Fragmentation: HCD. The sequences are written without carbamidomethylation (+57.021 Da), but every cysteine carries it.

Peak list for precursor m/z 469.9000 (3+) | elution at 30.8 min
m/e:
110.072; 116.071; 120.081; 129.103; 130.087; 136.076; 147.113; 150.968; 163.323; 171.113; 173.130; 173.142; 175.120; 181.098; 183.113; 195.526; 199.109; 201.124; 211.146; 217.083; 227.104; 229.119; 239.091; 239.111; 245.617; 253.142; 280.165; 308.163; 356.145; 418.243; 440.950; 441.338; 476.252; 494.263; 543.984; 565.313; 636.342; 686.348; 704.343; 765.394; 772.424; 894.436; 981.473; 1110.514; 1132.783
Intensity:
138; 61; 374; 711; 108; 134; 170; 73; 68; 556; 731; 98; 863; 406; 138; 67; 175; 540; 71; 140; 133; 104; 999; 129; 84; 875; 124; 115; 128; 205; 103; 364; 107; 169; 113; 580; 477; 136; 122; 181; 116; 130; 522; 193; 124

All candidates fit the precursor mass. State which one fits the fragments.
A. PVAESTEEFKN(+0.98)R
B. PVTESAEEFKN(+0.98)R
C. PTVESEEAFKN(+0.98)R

C fits best. b and y ions matched to peaks: 3 for A, 6 for B and 8 for C.

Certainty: 99%
Fragment assignments: [(175.120, "y1"), (173.130, "internal TV-CO"), (565.313, "y4"), (171.113, "a2"), (201.124, "internal TV"), (981.473, "y8"), (181.098, "b2-H2O"), (120.081, "immonium F"), (418.243, "y3"), (1110.514, "y9"), (765.394, "y6"), (199.109, "b2"), (217.083, "internal ES"), (183.113, "internal TV-H2O"), (894.436, "y7"), (280.165, "b3-H2O"), (704.343, "parent^2"), (476.252, "internal EAFK"), (229.119, "internal VE")]